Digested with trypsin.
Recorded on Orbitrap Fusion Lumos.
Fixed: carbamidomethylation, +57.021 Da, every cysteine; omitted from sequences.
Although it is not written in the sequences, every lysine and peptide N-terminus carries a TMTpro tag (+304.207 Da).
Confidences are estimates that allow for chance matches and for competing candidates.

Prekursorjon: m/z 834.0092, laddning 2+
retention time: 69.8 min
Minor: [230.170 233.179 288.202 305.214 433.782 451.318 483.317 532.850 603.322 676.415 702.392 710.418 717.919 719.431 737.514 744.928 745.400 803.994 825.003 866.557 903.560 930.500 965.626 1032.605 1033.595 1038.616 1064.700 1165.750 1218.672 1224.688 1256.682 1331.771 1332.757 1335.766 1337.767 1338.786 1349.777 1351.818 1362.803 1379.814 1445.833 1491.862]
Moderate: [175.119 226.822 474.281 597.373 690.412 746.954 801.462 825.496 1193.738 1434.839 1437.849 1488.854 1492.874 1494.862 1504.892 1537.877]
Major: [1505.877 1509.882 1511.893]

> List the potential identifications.
KEVVEWLR
ID confidence: firm

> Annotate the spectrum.
m/z 175.119: y(1)
m/z 288.202: y(2)
m/z 474.281: y(3)
m/z 603.322: y(4)
m/z 702.392: y(5)
m/z 801.462: y(6)
m/z 930.500: y(7)
m/z 737.514: b(1)
m/z 866.557: b(2)
m/z 965.626: b(3)
m/z 1064.700: b(4)
m/z 532.850: b(4)^2
m/z 1193.738: b(5)
m/z 597.373: b(5)^2
m/z 1379.814: b(6)
m/z 690.412: b(6)^2
m/z 746.954: b(7)^2
m/z 1351.818: a(6)
m/z 825.003: parent-H2O^2
m/z 825.496: parent-NH3^2
m/z 305.214: tag ion

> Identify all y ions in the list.
y1, y2, y3, y4, y5, y6 and y7.

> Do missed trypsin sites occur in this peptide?
Cleavage was missed after K1, for a total of 1.

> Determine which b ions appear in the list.
b1, b2, b3, b4, b5, b6 and b7.